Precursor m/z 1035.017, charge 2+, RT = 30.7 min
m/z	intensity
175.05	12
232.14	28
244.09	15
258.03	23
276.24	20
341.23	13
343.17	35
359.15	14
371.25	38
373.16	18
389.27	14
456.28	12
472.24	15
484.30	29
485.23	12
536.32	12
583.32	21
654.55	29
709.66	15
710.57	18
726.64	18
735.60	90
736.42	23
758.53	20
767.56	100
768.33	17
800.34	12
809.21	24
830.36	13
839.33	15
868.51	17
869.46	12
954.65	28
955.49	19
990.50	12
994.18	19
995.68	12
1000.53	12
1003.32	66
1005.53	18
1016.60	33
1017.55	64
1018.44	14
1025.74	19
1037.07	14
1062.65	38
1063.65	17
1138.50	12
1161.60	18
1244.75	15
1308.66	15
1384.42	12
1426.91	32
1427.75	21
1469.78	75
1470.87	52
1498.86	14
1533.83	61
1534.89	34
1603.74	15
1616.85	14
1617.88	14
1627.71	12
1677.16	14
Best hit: SSTLFPQM[Oxidation]VGHTIAVHDGR
Confidence in the match: 99%
Elemental formula: C89H141N27O28S; Explained intensity: 43%
Matched peaks:
175.05	12	y_1 or b_2
232.14	28	y_2
244.09	15	unknown
258.03	23	unknown
276.24	20	b_3
341.23	13	unknown
343.17	35	unknown
359.15	14	unknown
371.25	38	b_4-H2O
373.16	18	unknown
389.27	14	b_4
456.28	12	unknown
472.24	15	unknown
484.30	29	y_4
485.23	12	y_4 13C
536.32	12	b_5
583.32	21	y_5
654.55	29	y_6
709.66	15	unknown
710.57	18	unknown
726.64	18	unknown
735.60	90	unknown
736.42	23	unknown
758.53	20	unknown
767.56	100	y_7 or y_14++
768.33	17	unknown
800.34	12	unknown
809.21	24	unknown
830.36	13	unknown
839.33	15	unknown
868.51	17	y_8
869.46	12	y_8 13C
954.65	28	unknown
955.49	19	unknown
990.50	12	b_9-NH3
994.18	19	unknown
995.68	12	unknown
1000.53	12	unknown
1003.32	66	unknown
1005.53	18	y_9
1016.60	33	unknown
1017.55	64	unknown
1018.44	14	unknown
1025.74	19	unknown
1037.07	14	unknown
1062.65	38	y_10
1063.65	17	y_10 13C
1138.50	12	unknown
1161.60	18	y_11
1244.75	15	unknown
1308.66	15	y_12
1384.42	12	unknown
1426.91	32	unknown
1427.75	21	unknown
1469.78	75	b_14-NH3
1470.87	52	b_14-NH3 13C
1498.86	14	unknown
1533.83	61	y_14
1534.89	34	y_14 13C
1603.74	15	unknown
1616.85	14	unknown
1617.88	14	unknown
1627.71	12	unknown
1677.16	14	unknown

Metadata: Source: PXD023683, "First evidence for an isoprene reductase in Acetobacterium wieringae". Sample conditions: organism: enrichment culture (Acetobacterium wieringae and Comamonas sp.); material: cells; medium: H2/bicarbonate minimal medium; treatment: no isoprene; time: 10 days. Cleaved with trypsin. How were the spectra acquired? On Orbitrap Fusion Lumos, using HCD. Expect fragment mass errors of up to 0.5 m/z.